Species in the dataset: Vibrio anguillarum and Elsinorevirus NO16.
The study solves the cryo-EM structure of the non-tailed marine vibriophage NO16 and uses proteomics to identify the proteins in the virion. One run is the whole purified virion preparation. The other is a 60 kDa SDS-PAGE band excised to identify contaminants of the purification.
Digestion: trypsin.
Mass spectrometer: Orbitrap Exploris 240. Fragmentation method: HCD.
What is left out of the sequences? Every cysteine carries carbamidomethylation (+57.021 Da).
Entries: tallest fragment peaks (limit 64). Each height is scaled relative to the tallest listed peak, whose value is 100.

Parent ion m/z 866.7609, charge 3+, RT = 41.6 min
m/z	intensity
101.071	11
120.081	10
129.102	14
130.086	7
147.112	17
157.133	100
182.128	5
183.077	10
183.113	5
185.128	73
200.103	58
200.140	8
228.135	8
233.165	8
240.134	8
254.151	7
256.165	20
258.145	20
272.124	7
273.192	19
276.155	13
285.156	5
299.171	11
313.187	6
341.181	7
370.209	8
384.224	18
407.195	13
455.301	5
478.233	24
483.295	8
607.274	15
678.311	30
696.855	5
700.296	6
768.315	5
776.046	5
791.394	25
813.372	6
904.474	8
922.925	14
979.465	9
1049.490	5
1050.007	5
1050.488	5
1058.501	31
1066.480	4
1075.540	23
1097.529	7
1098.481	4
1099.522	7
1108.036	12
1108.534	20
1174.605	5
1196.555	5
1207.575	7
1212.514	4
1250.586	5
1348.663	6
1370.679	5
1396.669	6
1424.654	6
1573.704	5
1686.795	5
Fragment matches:
y1 +K 147.112
y2 +E 276.155
y3 +M 407.195
y4 +A 478.233
y5 +E 607.274
y6 +A 678.311
y7 +I 791.394
y8 +I 904.474
y10 +GN 1075.540
y11 +V 1174.605
y13 +SS 1348.663
y18^2+ 922.925
y19^2+ +I 979.465
y21^2+ +GT 1058.501
y22^2+ +V 1108.036
y24^2+ +AQ 1207.575
b2 +AI 185.128
b3 +A 256.165
b4 +Q 384.224
b5 +V 483.295
b13 1250.586
b15 +SS 1424.654
y1-H2O 129.102
y1-NH3 130.086
y2-H2O 258.145
y21-H2O^2+ 1049.490
y22-NH3^2+ 1099.522
a2 157.133
a15 1396.669
AQ internal 200.103
QV-CO internal 200.140
QV internal 228.135
AEA internal 272.124
QVG internal 285.156
AQV internal 299.171
IAQ internal 313.187
imm Q 101.071
y22^2+ M+1 1108.534
Candidate: AIAQVGTISANSDSSVGNIIAEAMEK with a sodium ion in place of a proton (+21.982 Da) (unlocalised), fairly confident, 90%
Precursor neutral mass: 2597.261 Da